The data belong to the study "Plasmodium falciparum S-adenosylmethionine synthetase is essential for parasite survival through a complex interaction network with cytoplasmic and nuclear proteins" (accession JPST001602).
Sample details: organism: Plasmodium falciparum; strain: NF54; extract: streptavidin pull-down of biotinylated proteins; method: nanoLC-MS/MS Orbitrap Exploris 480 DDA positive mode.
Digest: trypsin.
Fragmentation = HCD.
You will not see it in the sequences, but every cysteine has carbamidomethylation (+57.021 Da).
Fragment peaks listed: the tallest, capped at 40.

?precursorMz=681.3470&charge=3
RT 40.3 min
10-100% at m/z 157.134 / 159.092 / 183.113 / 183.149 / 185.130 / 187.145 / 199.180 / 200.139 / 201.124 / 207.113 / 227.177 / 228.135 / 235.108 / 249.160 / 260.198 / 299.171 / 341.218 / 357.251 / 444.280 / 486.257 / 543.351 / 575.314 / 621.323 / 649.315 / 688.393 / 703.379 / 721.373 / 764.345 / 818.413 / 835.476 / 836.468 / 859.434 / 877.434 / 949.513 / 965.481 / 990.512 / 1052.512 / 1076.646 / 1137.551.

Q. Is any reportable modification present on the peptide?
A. Nope.

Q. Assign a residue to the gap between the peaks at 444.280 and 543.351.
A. The step is 99.071; valine (V) has residue mass 99.068 and matches it.

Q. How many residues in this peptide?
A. 17 residues in total.

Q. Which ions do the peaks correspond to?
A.
260.20  y2 +IK
357.25  y3 +P
444.28  y4 +S
543.35  y5 +V
703.38  y6 +C
818.41  y7 +D
965.48  y8 +F
1052.51  y9 +S
486.26  b4
649.32  b5 +Y
764.35  b6 +D
877.43  b7 +L
990.51  b8 +L
621.32  a5
183.11  int. LS-H2O
199.18  int. LL-CO
201.12  int. LS
207.11  int. SF-CO
227.18  int. LL
235.11  int. SF

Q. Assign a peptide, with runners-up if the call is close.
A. KEDIYDLLSFDCVSPIK
Match probability: 99%
Not ruled out: none in contention

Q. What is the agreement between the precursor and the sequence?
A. Error in ppm: +5.6 (calculated m/z 681.3432).

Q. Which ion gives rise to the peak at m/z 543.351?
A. What appears at m/z 543.351 is y5, namely the last 5 residues (VSPIK), charge 1+.

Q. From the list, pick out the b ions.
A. b4, b5, b6, b7 and b8.

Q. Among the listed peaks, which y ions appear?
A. y2, y3, y4, y5, y6, y7, y8 and y9.